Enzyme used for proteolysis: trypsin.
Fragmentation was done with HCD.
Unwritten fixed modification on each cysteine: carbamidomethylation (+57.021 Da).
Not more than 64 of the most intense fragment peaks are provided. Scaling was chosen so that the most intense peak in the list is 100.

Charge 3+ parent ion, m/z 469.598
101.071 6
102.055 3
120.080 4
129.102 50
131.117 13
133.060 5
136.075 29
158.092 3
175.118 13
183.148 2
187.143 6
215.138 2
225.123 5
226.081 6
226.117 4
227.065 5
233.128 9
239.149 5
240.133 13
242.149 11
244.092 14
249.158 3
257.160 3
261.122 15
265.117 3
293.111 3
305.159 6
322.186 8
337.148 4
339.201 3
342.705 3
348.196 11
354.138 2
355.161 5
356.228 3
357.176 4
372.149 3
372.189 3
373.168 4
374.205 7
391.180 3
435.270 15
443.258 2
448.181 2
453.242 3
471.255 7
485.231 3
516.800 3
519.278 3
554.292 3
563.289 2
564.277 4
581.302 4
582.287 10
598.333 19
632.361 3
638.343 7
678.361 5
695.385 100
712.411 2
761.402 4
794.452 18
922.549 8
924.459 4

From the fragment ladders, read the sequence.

A precursor at m/z 469.598 with charge 3+ means a neutral mass of 1405.772 Da.

For the y series, read from the C-terminus and start from water plus a proton (19.018):
y1 175.118: +156.100 = R
y2 322.186: +147.068 = F
y3 435.270: +113.084 = L/I
y4 598.333: +163.063 = Y
y5 695.385: +97.052 = P
y6 794.452: +99.067 = V
y7 922.549: +128.097 = K
Interval from the last y ion to the full peptide (MH+): 484.23 = an open gap

The b series goes from the N-terminus, and its starting value is a proton (1.007):
b2 242.149: +241.142 = possibly L/I + Q (order not shown)
b3 357.176: +115.027 = D
b4 485.231: +128.055 = Q

That gives <gap 241.142>DQKVPYLFR; these steps do not settle the rest. I and L are not distinguished.

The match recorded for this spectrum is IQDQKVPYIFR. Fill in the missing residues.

Gap 241.142 -> IQ (241.143)
The peptide's calculated mass is 1405.772 Da.

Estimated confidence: secure, 99%
Peak identities: 101.071 imm. Q, 120.080 imm. F, 136.075 imm. Y, 158.092 y1-NH3+, 175.118 y1+, 225.123 b2-NH3+, 233.128 int PY-CO, 242.149 b2+, 244.092 int QD, 257.160 int QK, 261.122 int PY, 305.159 y2-NH3+, 322.186 y2+, 348.196 y5++, 356.228 int QKV, 357.176 b3+, 372.149 int QDQ, 372.189 int DQK, 374.205 int PYI, 435.270 y3+, 471.255 int DQKV, 485.231 b4+, 581.302 y4-NH3+, 598.333 y4+, 638.343 y10-H2O++, 678.361 y5-NH3+, 695.385 y5+, 794.452 y6+, 922.549 y7+